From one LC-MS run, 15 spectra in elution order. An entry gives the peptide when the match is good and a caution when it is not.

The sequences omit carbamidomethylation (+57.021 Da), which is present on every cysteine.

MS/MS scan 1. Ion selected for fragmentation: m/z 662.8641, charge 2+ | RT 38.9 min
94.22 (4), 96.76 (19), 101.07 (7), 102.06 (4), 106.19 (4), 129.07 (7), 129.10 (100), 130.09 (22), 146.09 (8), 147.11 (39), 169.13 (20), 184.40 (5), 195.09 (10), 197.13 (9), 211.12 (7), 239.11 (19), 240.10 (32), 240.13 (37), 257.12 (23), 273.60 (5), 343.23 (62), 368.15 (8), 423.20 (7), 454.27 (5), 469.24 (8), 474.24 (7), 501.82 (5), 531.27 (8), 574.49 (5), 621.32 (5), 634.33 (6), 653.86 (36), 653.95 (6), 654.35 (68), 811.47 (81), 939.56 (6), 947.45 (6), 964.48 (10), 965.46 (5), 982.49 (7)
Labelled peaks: 101.07 -> a1, 102.06 -> immonium E, 129.10 -> y1-H2O, 130.09 -> y1-NH3, 147.11 -> y1, 169.13 -> internal PV-CO, 197.13 -> internal PV, 239.11 -> b2-H2O, 240.10 -> b2-NH3, 257.12 -> b2, 343.23 -> y3, 368.15 -> b3-H2O, 454.27 -> y4-NH3, 469.24 -> internal PTAAQ, 531.27 -> b10-H2O 2+, 653.86 -> precursor-H2O 2+, 654.35 -> precursor-NH3 2+, 811.47 -> y8, 939.56 -> y9, 964.48 -> b9-H2O, 965.46 -> b9-NH3, 982.49 -> b9
What it could be:
* QQEKPTAAQPVK: 0.90
Modified residues: none | Source protein: Signal recognition particle subunit SRP72 (TRIADDRAFT_58632, B3S385) | Residues: 579-590

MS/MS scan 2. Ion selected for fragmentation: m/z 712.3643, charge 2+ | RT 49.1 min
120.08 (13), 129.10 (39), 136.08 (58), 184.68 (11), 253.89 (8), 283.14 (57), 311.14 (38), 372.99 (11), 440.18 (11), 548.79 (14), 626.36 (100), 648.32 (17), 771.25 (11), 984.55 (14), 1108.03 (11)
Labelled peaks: 120.08 -> immonium F, 129.10 -> y1-H2O, 136.08 -> immonium Y, 283.14 -> a2, 311.14 -> b2, 440.18 -> b3, 548.79 -> y9-NH3 2+, 626.36 -> y5, 984.55 -> y8
What it could be:
* YFEETKPERPK: 0.90
Modified residues: none | Source protein: NADH dehydrogenase [ubiquinone] 1 alpha subcomplex subunit 6 (TRIADDRAFT_60386, B3S830) | Residues: 98-108

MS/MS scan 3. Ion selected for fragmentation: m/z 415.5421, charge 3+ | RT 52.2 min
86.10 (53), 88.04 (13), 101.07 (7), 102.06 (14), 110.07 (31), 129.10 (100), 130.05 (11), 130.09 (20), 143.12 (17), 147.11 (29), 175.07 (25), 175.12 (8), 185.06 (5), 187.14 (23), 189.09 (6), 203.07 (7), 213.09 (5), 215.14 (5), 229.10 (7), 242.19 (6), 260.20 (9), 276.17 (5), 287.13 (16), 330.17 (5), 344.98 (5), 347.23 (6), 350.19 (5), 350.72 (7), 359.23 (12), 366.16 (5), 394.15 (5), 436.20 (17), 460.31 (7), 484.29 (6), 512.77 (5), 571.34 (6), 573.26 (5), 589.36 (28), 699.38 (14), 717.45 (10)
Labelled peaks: 86.10 -> immonium L/I, 88.04 -> a1, 101.07 -> immonium Q, 102.06 -> immonium E, 110.07 -> immonium H, 129.10 -> y1-H2O, 130.09 -> y1-NH3, 147.11 -> y1, 175.07 -> a2, 185.06 -> b2-H2O, 187.14 -> internal TL-CO, 203.07 -> b2, 215.14 -> internal TL, 242.19 -> y2-H2O, 260.20 -> y2, 347.23 -> y3, 350.19 -> y6 2+, 484.29 -> y4, 512.77 -> y9-H2O 2+, 699.38 -> y6
What it could be:
* DSETLSQHSIK: 0.99
Modified residues: none | Source protein: Ubiquilin (TRIADDRAFT_63757, B3RS95) | Residues: 59-69

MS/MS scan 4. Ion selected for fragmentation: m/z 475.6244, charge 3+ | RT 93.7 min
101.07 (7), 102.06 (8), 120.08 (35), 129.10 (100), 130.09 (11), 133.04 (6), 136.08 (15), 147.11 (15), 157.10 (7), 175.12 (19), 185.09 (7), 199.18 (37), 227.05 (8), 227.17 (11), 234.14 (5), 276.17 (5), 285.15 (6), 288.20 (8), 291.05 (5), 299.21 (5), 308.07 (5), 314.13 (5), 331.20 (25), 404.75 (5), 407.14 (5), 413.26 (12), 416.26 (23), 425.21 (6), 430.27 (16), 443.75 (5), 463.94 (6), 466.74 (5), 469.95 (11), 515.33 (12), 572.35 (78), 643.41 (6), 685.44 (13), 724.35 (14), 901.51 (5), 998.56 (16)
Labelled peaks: 101.07 -> immonium Q, 102.06 -> immonium E, 175.12 -> y1, 285.15 -> internal GVQ, 288.20 -> y2, 299.21 -> b3, 314.13 -> internal PSE, 416.26 -> y3, 469.95 -> precursor-NH3 3+, 515.33 -> y4, 572.35 -> y5, 685.44 -> y6, 901.51 -> y8, 998.56 -> y9
What it could be:
* KGLKPSEIGVQLR: 0.99
Modified residues: none | Source protein: Small ribosomal subunit protein uS15 (TRIADDRAFT_36727, B3SBL0) | Residues: 43-55

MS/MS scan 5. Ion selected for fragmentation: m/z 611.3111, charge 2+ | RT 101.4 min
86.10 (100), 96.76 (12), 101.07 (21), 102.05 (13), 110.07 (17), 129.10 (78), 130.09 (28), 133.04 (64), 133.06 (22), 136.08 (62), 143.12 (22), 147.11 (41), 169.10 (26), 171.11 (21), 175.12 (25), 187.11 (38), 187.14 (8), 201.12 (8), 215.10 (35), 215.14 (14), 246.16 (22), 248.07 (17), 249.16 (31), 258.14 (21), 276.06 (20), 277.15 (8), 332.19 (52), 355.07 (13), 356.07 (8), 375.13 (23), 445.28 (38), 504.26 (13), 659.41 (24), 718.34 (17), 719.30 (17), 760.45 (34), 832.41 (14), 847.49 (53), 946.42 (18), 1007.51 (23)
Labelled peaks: 86.10 -> immonium L/I, 101.07 -> immonium Q, 129.10 -> y1-H2O, 130.09 -> y1-NH3, 133.04 -> immonium C(cam), 143.12 -> internal LG-CO, 147.11 -> y1, 171.11 -> internal LG, 187.11 -> a2, 187.14 -> internal TI-CO, 215.10 -> b2, 215.14 -> internal TI, 248.07 -> internal CS, 258.14 -> y2-NH3, 276.06 -> internal DC, 332.19 -> y3, 375.13 -> b3, 445.28 -> y4, 504.26 -> y9 2+, 659.41 -> y6, 760.45 -> y7, 847.49 -> y8, 1007.51 -> y9
What it could be:
* VDCSTTILGQK: 0.99
Modified residues: only the fixed ones | Source protein: (S)-2-hydroxy-acid oxidase (TRIADDRAFT_50780, B3S6M3) | Residues: 61-71

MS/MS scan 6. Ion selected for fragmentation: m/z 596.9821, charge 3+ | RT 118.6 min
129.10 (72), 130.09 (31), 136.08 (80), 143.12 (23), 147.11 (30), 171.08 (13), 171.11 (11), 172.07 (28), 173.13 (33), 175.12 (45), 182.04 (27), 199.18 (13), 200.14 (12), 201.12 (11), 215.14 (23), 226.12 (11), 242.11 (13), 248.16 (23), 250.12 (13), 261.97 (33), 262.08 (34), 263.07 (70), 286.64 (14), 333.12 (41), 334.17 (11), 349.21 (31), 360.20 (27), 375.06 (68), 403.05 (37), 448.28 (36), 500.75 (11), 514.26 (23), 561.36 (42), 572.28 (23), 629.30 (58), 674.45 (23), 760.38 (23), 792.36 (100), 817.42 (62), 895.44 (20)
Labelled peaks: 129.10 -> y1-H2O, 130.09 -> y1-NH3, 147.11 -> y1, 215.14 -> a2, 248.16 -> y2, 349.21 -> y3, 448.28 -> y4, 514.26 -> b4, 561.36 -> y5, 674.45 -> y6
What it could be:
* LERDPTSDNSLIVTTK: 0.90
Modified residues: none | Source protein: Unconventional myosin-X (TRIADDRAFT_54062, B3RR02) | Residues: 725-740

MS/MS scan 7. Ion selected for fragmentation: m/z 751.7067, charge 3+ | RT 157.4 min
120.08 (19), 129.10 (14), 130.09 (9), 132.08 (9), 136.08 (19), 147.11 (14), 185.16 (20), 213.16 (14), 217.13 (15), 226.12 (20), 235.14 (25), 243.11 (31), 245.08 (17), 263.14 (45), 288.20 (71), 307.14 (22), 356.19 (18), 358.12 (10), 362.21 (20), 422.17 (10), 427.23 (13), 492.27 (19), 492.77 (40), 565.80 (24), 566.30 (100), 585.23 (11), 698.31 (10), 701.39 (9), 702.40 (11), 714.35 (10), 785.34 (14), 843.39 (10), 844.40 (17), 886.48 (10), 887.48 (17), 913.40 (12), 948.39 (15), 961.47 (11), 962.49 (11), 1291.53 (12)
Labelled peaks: 120.08 -> immonium F, 129.10 -> y1-H2O, 130.09 -> y1-NH3, 147.11 -> y1
What it could be:
* LPQSSSEVIAQDNSDKFLM[+15.9949]K: 0.60

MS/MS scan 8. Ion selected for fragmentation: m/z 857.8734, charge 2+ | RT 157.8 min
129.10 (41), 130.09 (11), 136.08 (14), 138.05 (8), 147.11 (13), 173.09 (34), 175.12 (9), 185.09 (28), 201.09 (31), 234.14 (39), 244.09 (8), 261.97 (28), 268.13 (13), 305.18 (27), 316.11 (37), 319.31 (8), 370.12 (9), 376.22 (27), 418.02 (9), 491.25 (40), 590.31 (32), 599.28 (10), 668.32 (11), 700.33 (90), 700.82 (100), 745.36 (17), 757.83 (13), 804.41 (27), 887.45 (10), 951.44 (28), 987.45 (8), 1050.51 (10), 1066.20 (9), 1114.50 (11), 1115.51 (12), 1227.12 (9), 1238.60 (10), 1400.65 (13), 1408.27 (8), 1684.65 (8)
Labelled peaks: 129.10 -> y1-H2O, 130.09 -> y1-NH3, 136.08 -> immonium Y, 147.11 -> y1, 173.09 -> a2, 185.09 -> internal PS, 201.09 -> b2, 234.14 -> y2, 305.18 -> y3, 316.11 -> b3, 376.22 -> y4, 491.25 -> y5, 590.31 -> y6, 599.28 -> y11-H2O 2+, 700.33 -> y13 2+, 700.82 -> y13 2+ M+1, 757.83 -> y14 2+, 804.41 -> y8, 887.45 -> y9-CH4SO, 951.44 -> y9, 1050.51 -> y10-CH4SO, 1114.50 -> y10, 1115.51 -> y10 M+1
What it could be:
* AEDPSTYM[+15.9949]DVVDAASK: 0.99
Modified residues: oxidation on M8 | Source protein: Clathrin heavy chain (TRIADDRAFT_51044, B3SAN9) | Residues: 1133-1148

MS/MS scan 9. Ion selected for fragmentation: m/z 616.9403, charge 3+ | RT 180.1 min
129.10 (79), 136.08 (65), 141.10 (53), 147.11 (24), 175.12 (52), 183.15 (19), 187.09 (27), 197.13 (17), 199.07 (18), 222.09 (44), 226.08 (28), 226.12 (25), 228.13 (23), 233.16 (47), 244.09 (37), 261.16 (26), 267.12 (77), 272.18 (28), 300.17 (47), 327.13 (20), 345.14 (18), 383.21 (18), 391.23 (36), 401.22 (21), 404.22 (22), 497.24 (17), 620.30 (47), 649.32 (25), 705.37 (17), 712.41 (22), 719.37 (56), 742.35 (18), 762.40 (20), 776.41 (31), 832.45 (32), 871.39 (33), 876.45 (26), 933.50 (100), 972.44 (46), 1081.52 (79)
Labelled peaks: 136.08 -> immonium Y, 175.12 -> y1, 267.12 -> a2, 871.39 -> y6, 1081.52 -> y8
What it could be:
* MYDDDKPIFNCFQR: 0.60
Looks chimeric with: LWTLVSEQTR [z=2] - 300.17 -> b2, 401.22 -> b3, 404.22 -> y3, 620.30 -> y5, 719.37 -> y6, 832.45 -> y7, 933.50 -> y8

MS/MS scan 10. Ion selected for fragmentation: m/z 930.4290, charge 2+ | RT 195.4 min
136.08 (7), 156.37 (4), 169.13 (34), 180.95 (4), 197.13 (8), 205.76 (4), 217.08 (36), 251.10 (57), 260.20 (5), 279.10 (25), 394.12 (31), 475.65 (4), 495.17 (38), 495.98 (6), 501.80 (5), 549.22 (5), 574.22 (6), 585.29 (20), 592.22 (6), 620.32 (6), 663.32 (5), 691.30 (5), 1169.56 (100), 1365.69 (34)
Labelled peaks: 136.08 -> immonium Y, 169.13 -> internal PV-CO, 197.13 -> internal PV, 217.08 -> internal DT, 251.10 -> a2, 260.20 -> y2, 279.10 -> b2, 394.12 -> b3, 495.17 -> b4, 574.22 -> b5-H2O, 585.29 -> y11 2+, 592.22 -> b5, 620.32 -> y6, 1169.56 -> y11, 1365.69 -> y13
What it could be:
* DYDTPVPTTSYTGSDLK: 0.90
Modified residues: none | Source protein: Uncharacterized protein (TRIADDRAFT_54964, B3RTH1) | Residues: 844-860

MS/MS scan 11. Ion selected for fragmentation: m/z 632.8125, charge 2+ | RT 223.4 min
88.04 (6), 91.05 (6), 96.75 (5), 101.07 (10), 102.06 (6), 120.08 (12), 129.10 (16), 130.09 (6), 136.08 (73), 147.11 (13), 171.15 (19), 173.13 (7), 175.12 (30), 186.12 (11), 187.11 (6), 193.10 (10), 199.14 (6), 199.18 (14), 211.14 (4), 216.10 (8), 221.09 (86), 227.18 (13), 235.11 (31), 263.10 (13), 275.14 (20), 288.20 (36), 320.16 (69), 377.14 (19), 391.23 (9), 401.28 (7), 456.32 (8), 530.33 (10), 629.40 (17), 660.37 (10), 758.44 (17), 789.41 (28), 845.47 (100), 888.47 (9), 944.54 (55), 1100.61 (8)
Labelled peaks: 88.04 -> a1, 102.06 -> immonium E, 120.08 -> immonium F, 175.12 -> y1, 235.11 -> a2, 263.10 -> b2, 288.20 -> y2, 377.14 -> b3, 660.37 -> y6, 789.41 -> y7, 888.47 -> y8
What it could be:
* DFNVESAVDIR: 0.99
Modified residues: none | Source protein: Thioredoxin domain-containing protein (TRIADDRAFT_60230, B3S7N1) | Residues: 831-841
Looks chimeric with: YGVVSEVELLR [z=2] - 221.09 -> b2, 320.16 -> b3, 401.28 -> y3, 530.33 -> y4, 629.40 -> y5, 758.44 -> y6, 845.47 -> y7, 944.54 -> y8

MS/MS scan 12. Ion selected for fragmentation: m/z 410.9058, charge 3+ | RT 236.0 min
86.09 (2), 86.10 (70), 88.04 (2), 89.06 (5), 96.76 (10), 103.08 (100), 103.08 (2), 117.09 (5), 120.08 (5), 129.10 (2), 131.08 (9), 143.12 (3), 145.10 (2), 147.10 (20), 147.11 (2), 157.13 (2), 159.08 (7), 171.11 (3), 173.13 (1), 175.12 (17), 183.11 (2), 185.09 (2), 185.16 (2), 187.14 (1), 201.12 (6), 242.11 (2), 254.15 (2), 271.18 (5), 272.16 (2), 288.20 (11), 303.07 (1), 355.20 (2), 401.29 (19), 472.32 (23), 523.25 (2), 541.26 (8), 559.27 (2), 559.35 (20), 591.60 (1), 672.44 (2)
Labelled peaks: 86.10 -> immonium L/I, 88.04 -> immonium D, 131.08 -> internal GT-CO, 143.12 -> a2, 159.08 -> internal GT, 171.11 -> b2, 173.13 -> internal LS-CO, 175.12 -> y1, 183.11 -> internal LS-H2O, 201.12 -> internal LS, 254.15 -> b3-H2O, 271.18 -> y2-NH3, 272.16 -> b3, 288.20 -> y2, 355.20 -> b4-H2O, 401.29 -> y3, 472.32 -> y4, 541.26 -> b6-H2O, 559.27 -> b6, 559.35 -> y5, 672.44 -> y6
What it could be:
* LGTTADLSALIR: 0.99
Modified residues: none | Source protein: Glycosyl hydrolase family 13 catalytic domain-containing protein (TRIADDRAFT_51166, B3SCR2) | Residues: 83-94

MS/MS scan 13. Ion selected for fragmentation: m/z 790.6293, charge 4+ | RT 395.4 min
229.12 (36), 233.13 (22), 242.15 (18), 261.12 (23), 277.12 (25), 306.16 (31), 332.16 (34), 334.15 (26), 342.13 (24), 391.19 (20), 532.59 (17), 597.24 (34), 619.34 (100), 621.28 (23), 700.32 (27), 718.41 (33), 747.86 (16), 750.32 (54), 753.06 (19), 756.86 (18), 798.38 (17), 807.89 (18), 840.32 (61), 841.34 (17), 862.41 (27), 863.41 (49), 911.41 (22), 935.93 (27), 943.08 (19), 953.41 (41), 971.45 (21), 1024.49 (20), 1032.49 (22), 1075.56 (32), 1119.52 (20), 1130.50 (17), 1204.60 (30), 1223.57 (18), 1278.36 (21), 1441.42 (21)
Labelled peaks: 242.15 -> internal AVA, 391.19 -> y3, 621.28 -> y5, 700.32 -> b12 2+, 747.86 -> b13-H2O 2+, 750.32 -> y6, 756.86 -> b13 2+, 798.38 -> b14-H2O 2+, 862.41 -> b15-H2O 2+, 863.41 -> y7, 935.93 -> b16 2+, 971.45 -> b17 2+, 1119.52 -> y10
What it could be:
* VVHTNSIYHCSTITQEAVANAIETESER: 0.90
Modified residues: only the fixed ones | Source protein: Aminotransferase class I/classII large domain-containing protein (TRIADDRAFT_20976, B3RNG4) | Residues: 271-298

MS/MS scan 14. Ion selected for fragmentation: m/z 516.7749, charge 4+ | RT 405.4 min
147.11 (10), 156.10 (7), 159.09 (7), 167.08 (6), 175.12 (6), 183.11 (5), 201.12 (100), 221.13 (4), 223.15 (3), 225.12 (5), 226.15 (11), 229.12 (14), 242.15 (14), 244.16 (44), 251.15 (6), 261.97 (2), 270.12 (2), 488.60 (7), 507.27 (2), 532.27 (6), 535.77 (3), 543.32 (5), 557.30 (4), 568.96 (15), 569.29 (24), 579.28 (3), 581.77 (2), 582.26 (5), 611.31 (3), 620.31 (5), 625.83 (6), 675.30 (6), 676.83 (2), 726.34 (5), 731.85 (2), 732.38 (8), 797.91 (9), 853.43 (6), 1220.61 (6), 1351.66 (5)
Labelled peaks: 147.11 -> y1, 159.09 -> immonium W, 201.12 -> a2, 223.15 -> internal HL-CO, 226.15 -> y2-H2O, 229.12 -> b2, 242.15 -> internal IQ, 244.16 -> y2, 251.15 -> internal HL, 488.60 -> y13 3+, 532.27 -> y14 3+, 557.30 -> y9 2+, 625.83 -> y10 2+, 732.38 -> y13 2+, 797.91 -> y14 2+, 853.43 -> y15-NH3 2+
What it could be:
* DIIQMGGVHLADRDWLPK: 0.90
Modified residues: none | Source protein: Thioredoxin domain-containing protein (TRIADDRAFT_60230, B3S7N1) | Residues: 796-813

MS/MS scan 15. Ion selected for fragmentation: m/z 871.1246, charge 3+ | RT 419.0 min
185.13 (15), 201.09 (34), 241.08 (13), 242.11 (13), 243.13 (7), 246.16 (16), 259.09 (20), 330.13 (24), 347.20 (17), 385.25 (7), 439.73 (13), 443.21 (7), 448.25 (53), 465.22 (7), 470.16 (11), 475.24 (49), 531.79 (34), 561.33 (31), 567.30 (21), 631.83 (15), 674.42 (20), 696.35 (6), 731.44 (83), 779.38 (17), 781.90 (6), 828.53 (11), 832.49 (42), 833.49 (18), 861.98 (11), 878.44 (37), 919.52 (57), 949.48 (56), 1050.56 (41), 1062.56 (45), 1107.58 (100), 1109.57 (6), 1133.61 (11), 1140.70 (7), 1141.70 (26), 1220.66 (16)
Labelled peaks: 185.13 -> internal AI, 201.09 -> internal AE, 241.08 -> internal EE-H2O, 243.13 -> internal EL, 246.16 -> y2, 259.09 -> internal EE, 330.13 -> internal AEE, 347.20 -> y3, 439.73 -> b8 2+, 443.21 -> internal IAEE, 448.25 -> y4, 465.22 -> b4, 475.24 -> b9 2+, 531.79 -> b10 2+, 561.33 -> y5, 567.30 -> b11 2+, 631.83 -> b12 2+, 674.42 -> y6, 696.35 -> b13 2+, 731.44 -> y7, 779.38 -> b7, 832.49 -> y8, 878.44 -> b8, 919.52 -> y9, 949.48 -> b9, 1050.56 -> y10, 1062.56 -> b10, 1107.58 -> y11, 1133.61 -> b11, 1220.66 -> y12
What it could be:
* NNHVNSLVAIAEELGMSTGIITTAR: 0.99
Modified residues: none | Source protein: Alkaline phosphatase (TRIADDRAFT_54135, B3RR75) | Residues: 143-167

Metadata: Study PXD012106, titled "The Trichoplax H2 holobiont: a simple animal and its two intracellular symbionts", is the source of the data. Origin (species): Trichoplax sp. H2. The sample: material: whole animals. The sample was digested using trypsin. Which instrument and fragmentation? Q Exactive and HCD.